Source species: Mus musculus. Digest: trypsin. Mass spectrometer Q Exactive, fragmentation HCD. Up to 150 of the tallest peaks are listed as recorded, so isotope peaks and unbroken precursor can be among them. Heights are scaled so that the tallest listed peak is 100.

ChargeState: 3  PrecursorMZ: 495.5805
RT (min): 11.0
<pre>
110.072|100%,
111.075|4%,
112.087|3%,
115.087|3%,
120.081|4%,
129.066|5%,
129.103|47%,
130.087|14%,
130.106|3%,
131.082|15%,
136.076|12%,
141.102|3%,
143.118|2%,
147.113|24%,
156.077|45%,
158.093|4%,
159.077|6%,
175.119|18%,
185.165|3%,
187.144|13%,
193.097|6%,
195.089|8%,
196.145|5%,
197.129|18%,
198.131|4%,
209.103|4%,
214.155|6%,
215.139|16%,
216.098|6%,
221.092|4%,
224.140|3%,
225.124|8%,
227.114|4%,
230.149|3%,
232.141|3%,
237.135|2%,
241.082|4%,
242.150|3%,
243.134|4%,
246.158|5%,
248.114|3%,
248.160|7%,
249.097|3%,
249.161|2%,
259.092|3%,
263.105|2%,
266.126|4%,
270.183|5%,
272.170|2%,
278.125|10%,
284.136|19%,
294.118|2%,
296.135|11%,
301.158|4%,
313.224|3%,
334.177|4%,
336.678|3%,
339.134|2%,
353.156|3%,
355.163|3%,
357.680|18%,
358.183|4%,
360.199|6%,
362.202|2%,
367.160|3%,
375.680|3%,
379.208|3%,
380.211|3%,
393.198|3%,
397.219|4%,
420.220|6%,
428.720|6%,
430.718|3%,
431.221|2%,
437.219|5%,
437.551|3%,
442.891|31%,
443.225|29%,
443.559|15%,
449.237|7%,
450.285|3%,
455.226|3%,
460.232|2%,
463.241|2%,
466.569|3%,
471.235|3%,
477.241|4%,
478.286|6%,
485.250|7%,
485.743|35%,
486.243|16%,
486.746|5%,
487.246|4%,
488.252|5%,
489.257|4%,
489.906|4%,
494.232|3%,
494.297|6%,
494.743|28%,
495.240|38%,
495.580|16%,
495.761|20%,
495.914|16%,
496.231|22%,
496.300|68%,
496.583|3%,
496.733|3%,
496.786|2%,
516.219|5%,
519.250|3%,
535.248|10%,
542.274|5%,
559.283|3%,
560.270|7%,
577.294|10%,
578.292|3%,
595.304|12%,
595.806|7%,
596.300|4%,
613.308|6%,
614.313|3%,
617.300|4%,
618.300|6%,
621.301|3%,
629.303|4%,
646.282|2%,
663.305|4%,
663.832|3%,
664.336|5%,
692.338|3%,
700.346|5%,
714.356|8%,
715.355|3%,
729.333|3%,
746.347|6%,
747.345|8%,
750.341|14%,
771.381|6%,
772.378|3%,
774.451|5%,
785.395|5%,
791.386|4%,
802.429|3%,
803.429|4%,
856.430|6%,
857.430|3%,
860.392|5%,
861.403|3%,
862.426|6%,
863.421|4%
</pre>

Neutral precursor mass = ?
1483.720 Da [(m/z − 1.00728) × 3].

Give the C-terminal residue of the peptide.
Residue: lysine (K).

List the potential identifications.
#1 SAHGYIAAHQSNTK, 99%

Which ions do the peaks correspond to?
Imm-H (110.072) | Imm-H isotope (111.075) | y1-H2O (129.103) | y1-NH3 (130.087) | y1-H2O isotope (130.106) | a2 (131.082) | Imm-Y (136.076) | y1 (147.113) | b2 (159.077) | y4^2+ (225.124) | y2-H2O (230.149) | y2 (248.160) | y2 isotope (249.161) | int AHG (266.126) | b3-H2O (278.125) | b3 (296.135) | int GYI (334.177) | b4 (353.156) | y6^2+ (357.680) | y6^2+ isotope (358.183) | y3 (362.202) | y7^2+ (393.198) | y8^2+ (428.720) | y12^3+ (442.891) | y12^3+ isotope (443.225) | y12^3+ 2nd isotope (443.559) | y4 (449.237) | y13^3+ (466.569) | int HGYI (471.235) | precursor-NH3^3+ (489.906) | precursor^3+ (495.580) | precursor^3+ isotope (495.914) | b5 (516.219) | y5-H2O (559.283) | y5-NH3 (560.270) | y5 (577.294) | y11^2+ (595.304) | y11^2+ isotope (595.806) | b6 (629.303) | y12^2+ (663.832) | y12^2+ isotope (664.336) | b7 (700.346) | y6 (714.356) | y6 isotope (715.355) | b8 (771.381) | b8 isotope (772.378) | y7 (785.395) | y8 (856.430) | y8 isotope (857.430)